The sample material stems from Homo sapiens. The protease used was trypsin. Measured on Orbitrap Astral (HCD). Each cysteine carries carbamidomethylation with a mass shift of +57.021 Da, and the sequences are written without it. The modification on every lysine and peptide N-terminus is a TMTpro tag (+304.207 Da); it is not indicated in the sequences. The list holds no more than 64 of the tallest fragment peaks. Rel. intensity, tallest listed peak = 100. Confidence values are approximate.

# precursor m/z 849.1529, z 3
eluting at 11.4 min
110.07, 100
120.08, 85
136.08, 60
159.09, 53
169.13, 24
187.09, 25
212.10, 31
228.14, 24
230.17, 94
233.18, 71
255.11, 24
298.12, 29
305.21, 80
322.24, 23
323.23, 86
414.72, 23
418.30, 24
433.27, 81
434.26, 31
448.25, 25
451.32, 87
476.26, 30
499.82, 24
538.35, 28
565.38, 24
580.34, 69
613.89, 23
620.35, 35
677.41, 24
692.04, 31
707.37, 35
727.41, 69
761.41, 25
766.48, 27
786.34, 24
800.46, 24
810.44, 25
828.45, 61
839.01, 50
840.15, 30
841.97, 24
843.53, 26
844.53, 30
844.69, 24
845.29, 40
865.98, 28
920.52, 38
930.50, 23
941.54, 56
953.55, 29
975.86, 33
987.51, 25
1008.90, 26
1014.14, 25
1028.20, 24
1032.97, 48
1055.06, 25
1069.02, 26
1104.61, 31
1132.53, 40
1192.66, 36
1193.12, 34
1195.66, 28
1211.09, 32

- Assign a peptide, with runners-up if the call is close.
  QFFTLYNTLDDKK (very strong)

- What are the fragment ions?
  imm. F	120.08
imm. Y	136.08
tag ion	305.21
b1	433.27
y1	451.32
y3^2	499.82
b2	580.34
y5^2	613.89
b3	727.41
a4	800.46
b4-H2O	810.44
b4	828.45
b5	941.54
b6	1104.61

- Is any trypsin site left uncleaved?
  No cut occurred after K12, so the count is 1.